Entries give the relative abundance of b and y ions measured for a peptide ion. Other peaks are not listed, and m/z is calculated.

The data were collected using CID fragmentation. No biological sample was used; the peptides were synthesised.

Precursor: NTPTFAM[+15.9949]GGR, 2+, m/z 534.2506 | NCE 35
[175.1190:10] "y1"
[216.0979:82] "b2"
[232.1404:2] "y2"
[254.1208:1] "y5^2+"
[289.1619:10] "y3"
[313.1506:1] "b3"
[327.6550:1] "y6^2+"
[378.1789:2] "y7^2+"
[414.1983:4] "b4"
[426.7053:999] "y8^2+"
[436.1973:12] "y4"
[477.2291:30] "y9^2+"
[507.2344:30] "y5"
[561.2667:5] "b5"
[632.3038:3] "b6"
[654.3028:23] "y6"
[755.3505:13] "y7"
[779.3392:7] "b7"
[836.3607:1] "b8"
[852.4033:316] "y8"
[893.3822:7] "b9"

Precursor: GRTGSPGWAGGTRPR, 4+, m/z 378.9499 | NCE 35
[143.4291:2] "y3^3+"
[158.0924:1] "b3^2+"
[175.1190:4] "y1"
[177.1117:6] "y4^3+"
[196.1188:1] "y5^3+"
[214.1299:2] "b2"
[215.1260:5] "y6^3+"
[230.1192:44] "b5^2+"
[238.8050:8] "y7^3+"
[265.1639:4] "y4^2+"
[272.1717:3] "y2"
[278.6455:107] "b6^2+"
[293.6746:21] "y5^2+"
[300.8315:148] "y8^3+"
[307.1562:149] "b7^2+"
[315.1775:5] "b3"
[322.1854:132] "y6^2+"
[352.1895:999] "y10^3+"
[357.7039:279] "y7^2+"
[372.1990:52] "b4"
[400.1959:173] "b8^2+"
[400.2074:173] "y12^3+"
[414.5427:10] "b13^3+"
[428.2728:3] "y3"
[433.8899:11] "y13^3+"
[435.7145:92] "b9^2+"
[446.8936:13] "b14^3+"
[450.7436:341] "y8^2+"
[459.2310:271] "b5"
[464.2252:8] "b10^2+"
[479.2543:354] "y9^2+"
[485.9236:7] "y14^3+"
[527.7807:146] "y10^2+"
[543.2598:1] "b12^2+"
[556.2838:3] "b6"
[571.2967:2] "y11^2+"
[586.3420:1] "y5"
[599.8074:2] "y12^2+"
[613.3052:43] "b7"
[621.3104:1] "b13^2+"
[643.3634:1] "y6"
[650.3312:1] "y13^2+"
[799.3846:2] "b8"

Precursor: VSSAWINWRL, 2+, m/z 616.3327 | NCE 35
[187.1077:35] "b2"
[274.1397:11] "b3"
[288.2030:150] "y2"
[345.1768:98] "b4"
[351.2083:2] "y5^2+"
[444.2480:144] "y6^2+"
[474.2823:236] "y3"
[479.7665:54] "y7^2+"
[523.2825:225] "y8^2+"
[531.2562:267] "b5"
[550.7855:828] "b9^2+"
[566.7985:96] "y9^2+"
[588.3253:999] "y4"
[644.3402:237] "b6"
[701.4093:960] "y5"
[758.3832:88] "b7"
[887.4886:725] "y6"
[944.4625:70] "b8"
[958.5258:128] "y7"
[1045.5577:237] "y8"
[1100.5636:10] "b9"
[1132.5898:47] "y9"